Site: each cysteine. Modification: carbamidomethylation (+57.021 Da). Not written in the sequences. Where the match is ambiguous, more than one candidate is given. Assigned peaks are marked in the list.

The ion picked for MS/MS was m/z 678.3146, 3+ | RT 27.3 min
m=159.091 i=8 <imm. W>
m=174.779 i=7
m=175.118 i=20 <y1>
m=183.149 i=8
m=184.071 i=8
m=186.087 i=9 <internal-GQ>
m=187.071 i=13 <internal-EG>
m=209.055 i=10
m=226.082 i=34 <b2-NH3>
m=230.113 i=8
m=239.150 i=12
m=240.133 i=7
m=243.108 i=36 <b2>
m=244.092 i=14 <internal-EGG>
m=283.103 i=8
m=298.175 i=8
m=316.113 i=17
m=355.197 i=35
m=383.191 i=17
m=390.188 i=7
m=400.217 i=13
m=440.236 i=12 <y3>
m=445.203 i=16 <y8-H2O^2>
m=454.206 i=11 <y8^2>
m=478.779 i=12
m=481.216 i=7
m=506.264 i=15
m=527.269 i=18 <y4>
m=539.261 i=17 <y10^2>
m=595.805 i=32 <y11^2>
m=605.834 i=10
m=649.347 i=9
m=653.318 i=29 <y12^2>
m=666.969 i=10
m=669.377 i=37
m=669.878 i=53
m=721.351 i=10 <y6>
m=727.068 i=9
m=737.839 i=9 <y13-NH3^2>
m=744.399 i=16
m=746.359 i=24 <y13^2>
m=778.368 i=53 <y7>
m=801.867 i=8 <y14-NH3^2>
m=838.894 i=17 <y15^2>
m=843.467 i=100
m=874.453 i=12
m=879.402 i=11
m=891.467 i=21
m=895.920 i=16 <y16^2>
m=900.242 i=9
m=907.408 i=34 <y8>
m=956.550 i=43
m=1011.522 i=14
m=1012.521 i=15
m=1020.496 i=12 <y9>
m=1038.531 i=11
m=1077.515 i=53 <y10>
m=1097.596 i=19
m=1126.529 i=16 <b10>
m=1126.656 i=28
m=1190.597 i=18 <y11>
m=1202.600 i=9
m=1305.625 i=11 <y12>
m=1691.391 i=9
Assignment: NQNGQWDLGLEGGHSQHR, 0.99
Modifications: none
Formula: C84H125N31O29
Precursor mass error: -2.0 ppm
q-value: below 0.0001
Source protein: L-aspartate oxidase (Fjoh_4056, A5FCK2)
Location: 106-123
Protein's organism: Flavobacterium johnsoniae
Probable co-eluting peptide: QTGILPNSELRK [z=2] - b2 230.113, b4 400.217, y7 843.467, y8 956.550, y10 1126.656

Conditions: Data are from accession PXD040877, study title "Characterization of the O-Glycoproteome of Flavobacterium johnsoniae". The biological source of the sample is Flavobacterium johnsoniae UW101. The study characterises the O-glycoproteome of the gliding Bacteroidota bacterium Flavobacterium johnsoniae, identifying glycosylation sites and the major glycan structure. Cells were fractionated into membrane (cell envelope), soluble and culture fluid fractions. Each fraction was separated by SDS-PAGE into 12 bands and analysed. Sample conditions: strain: UW101; extract: SDS-PAGE gel bands, trypsin digest. Proteins were proteolysed with trypsin. Source instrument: Orbitrap Fusion Lumos.